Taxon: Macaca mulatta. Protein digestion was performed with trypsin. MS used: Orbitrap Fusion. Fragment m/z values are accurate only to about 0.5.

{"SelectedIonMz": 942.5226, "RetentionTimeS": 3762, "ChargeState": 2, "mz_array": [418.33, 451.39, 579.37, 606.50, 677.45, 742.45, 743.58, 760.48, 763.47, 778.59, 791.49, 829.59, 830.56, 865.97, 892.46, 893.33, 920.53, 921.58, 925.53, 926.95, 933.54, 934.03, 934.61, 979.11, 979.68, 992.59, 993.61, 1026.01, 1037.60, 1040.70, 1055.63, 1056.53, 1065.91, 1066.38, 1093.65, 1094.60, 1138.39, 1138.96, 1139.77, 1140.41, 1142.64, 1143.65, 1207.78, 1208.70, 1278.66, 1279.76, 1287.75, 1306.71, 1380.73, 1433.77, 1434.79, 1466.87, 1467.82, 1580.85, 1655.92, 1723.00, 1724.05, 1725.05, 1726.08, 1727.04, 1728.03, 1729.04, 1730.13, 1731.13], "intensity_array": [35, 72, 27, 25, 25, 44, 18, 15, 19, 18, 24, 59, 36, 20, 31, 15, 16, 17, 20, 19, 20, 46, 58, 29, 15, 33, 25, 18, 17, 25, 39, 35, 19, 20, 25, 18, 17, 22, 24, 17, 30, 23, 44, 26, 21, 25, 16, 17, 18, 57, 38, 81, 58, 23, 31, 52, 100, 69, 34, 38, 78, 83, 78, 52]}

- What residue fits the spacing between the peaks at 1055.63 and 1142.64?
  Observed difference: 87.01. Matching residue: serine (S). Residue mass: 87.03.

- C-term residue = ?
  That is lysine (K).

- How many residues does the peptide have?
  Its length is 11 residues.

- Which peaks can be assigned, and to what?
  451.39 y1, 579.37 y2, 742.45 y3, 829.59 y4, 992.59 y5, 1093.65 y6, 1207.78 y7, 1278.66 y8, 1466.87 y10, 418.33 b1, 606.50 b3, 677.45 b4, 791.49 b5, 892.46 b6, 1055.63 b7, 1142.64 b8, 1433.77 b10, 1037.60 b7-H2O, 1287.75 b9-H2O, 763.47 a5, 933.54 parent-H2O++, 743.58 y3 iso1, 830.56 y4 iso1, 893.33 b6 iso1, 993.61 y5 iso1, 1094.60 y6 iso1, 1143.65 b8 iso1, 1208.70 y7 iso1, 1434.79 b10 iso1, 1467.82 y10 iso1

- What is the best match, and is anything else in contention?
  [TMTpro]-LSTANTYSYQK[TMTpro] (very strong)

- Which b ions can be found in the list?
  b1, b3, b4, b5, b6, b7, b8 and b10.

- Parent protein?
  JmjC domain-containing protein 8 (JMJD8, F6VA76), residues 118 to 128 (other genes whose proteins hold it: 1).